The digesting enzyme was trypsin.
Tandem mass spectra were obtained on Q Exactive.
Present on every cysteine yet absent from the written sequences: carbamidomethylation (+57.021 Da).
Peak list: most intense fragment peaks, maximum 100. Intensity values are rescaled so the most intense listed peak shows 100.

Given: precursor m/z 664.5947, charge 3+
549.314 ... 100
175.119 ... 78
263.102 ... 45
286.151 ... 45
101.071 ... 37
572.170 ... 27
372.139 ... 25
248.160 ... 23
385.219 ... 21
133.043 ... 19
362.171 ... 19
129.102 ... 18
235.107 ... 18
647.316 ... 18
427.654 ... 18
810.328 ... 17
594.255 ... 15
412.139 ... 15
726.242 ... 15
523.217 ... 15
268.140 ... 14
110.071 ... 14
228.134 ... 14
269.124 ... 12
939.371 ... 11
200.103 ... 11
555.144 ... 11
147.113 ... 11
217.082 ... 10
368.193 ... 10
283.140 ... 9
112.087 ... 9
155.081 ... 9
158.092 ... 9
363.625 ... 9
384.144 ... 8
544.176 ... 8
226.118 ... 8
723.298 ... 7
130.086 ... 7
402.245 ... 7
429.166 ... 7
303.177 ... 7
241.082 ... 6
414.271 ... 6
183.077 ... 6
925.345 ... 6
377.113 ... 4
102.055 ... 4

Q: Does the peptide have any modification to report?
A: Nope.

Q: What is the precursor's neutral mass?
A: 1990.762 Da, calculated as (m/z − 1.00728) × 3.

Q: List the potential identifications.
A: CGGHCPGQAQESEACDTK
Estimated probability: 0.99

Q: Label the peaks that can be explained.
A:
- 101.071: imm(Q)
- 102.055: imm(E)
- 110.071: imm(H)
- 129.102: y1-H2O+
- 130.086: y1-NH3+
- 133.043: a1+
- 147.113: y1+
- 248.160: y2+
- 283.140: int PGQ
- 363.625: b7++
- 377.113: int CDT
- 384.144: a4+
- 412.139: b4+
- 427.654: b8++
- 523.217: y4+
- 544.176: a5+
- 572.170: b5+
- 594.255: y5+
- 723.298: y6+
- 726.242: b7+
- 810.328: y7+
- 925.345: b9+
- 939.371: y8+

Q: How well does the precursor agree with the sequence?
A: The error is +2.8 ppm, given a calculated m/z of 664.5929.

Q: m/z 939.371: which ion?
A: m/z 939.371 is identified as y8+, representing the last 8 residues (ESEACDTK), charge 1+.

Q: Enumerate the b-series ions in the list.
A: b4, b5, b7, b8 and b9.